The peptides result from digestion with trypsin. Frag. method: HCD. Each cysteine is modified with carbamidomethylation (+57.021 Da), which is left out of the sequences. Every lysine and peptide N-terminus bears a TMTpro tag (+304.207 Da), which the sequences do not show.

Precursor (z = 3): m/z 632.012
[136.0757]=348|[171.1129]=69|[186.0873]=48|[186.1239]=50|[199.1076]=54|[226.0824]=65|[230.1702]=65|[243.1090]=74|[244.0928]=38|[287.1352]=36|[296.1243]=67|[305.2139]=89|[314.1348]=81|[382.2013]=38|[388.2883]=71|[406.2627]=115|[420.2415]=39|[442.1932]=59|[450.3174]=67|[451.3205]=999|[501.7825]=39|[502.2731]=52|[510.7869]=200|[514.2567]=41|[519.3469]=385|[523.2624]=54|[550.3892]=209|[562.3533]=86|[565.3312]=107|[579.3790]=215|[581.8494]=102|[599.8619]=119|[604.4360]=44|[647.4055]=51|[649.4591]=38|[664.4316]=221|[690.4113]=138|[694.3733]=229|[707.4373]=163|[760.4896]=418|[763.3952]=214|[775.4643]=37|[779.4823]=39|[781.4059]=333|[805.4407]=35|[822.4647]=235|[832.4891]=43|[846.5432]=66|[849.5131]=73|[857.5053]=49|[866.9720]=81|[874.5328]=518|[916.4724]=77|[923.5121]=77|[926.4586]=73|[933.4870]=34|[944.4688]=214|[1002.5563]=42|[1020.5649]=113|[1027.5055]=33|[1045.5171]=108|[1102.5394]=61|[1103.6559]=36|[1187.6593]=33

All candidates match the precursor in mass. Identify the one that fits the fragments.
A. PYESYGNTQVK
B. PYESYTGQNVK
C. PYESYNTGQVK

The answer is B. Matching the b and y ions to the spectrum gives 7 for A, 10 for B and 6 for C.

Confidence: 99%
Interpreted peaks:
136.0757,Imm-Y
186.0873,GQ internal
243.1090,QN internal
287.1352,TGQ internal
305.2139,intact tag
451.3205,y1
550.3892,y2
565.3312,b2
647.4055,y3-NH3
664.4316,y3
694.3733,b3
763.3952,b4-H2O
775.4643,y4-NH3
781.4059,b4
832.4891,y5-NH3
849.5131,y5
916.4724,a5
926.4586,b5-H2O
944.4688,b5
1027.5055,b6-H2O
1045.5171,b6
1102.5394,b7